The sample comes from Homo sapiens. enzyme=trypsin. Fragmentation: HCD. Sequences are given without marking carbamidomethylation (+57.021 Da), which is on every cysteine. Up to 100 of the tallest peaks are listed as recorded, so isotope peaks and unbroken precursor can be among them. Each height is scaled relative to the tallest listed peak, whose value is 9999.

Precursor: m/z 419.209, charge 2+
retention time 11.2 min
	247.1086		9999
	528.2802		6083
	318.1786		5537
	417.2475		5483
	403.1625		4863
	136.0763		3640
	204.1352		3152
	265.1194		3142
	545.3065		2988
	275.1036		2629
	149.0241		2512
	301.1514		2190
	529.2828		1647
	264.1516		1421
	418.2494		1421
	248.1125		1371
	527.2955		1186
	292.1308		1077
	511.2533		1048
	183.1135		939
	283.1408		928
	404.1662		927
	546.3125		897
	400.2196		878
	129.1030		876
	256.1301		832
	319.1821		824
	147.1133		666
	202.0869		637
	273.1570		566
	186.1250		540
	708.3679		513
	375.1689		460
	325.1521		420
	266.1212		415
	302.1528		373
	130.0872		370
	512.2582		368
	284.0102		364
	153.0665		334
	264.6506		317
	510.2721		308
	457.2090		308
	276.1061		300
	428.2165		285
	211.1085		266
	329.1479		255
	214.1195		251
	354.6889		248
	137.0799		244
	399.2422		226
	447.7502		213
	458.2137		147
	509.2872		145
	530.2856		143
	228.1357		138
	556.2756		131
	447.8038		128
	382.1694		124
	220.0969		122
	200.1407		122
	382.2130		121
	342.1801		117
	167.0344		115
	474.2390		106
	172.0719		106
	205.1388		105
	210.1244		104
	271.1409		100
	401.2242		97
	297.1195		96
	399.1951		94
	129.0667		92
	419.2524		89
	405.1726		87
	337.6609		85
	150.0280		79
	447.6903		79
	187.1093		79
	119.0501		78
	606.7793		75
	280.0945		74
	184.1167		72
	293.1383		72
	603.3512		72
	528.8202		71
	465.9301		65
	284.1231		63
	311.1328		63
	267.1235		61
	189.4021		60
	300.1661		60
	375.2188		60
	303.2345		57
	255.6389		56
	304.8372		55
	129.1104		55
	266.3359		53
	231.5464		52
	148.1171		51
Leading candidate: EYQVNGK, 99%
Chemical formula: C36H56N10O13; Bonds covered: 6 of 6; Precursor neutral mass: 836.403 Da; Residues whose order the peaks leave open: none
Marked peaks: y1 at 147.1133; y2 at 204.1352; y3 at 318.1786; y4 at 417.2475; y5 at 545.3065; y5^2 at 273.1570; y6 at 708.3679; y6^2 at 354.6889; y1-18 at 129.1030; y1-17 at 130.0872; y2-18 at 186.1250; y2-17 at 187.1093; y3-18 at 300.1661; y3-17 at 301.1514; y4-17 at 400.2196; y5-17 at 528.2802; b2-18 at 275.1036; b3-18 at 403.1625; a2 at 265.1194; NG internal at 172.0719; QV-28 internal at 200.1407; VN internal at 214.1195; QV internal at 228.1357; VNG internal at 271.1409; YQ internal at 292.1308; QVN internal at 342.1801; imm Y at 136.0763; imm Y+i at 137.0799; y1+i at 148.1171; y2+i at 205.1388; a2+i at 266.1212; a2+2i at 267.1235; b2-18+i at 276.1061; y3-17+i at 302.1528; y3+i at 319.1821; y4-17+i at 401.2242; b3-18+i at 404.1662; b3-18+2i at 405.1726; y4+i at 418.2494; y4+2i at 419.2524; y5-17+i at 529.2828; y5-17+2i at 530.2856; y5+i at 546.3125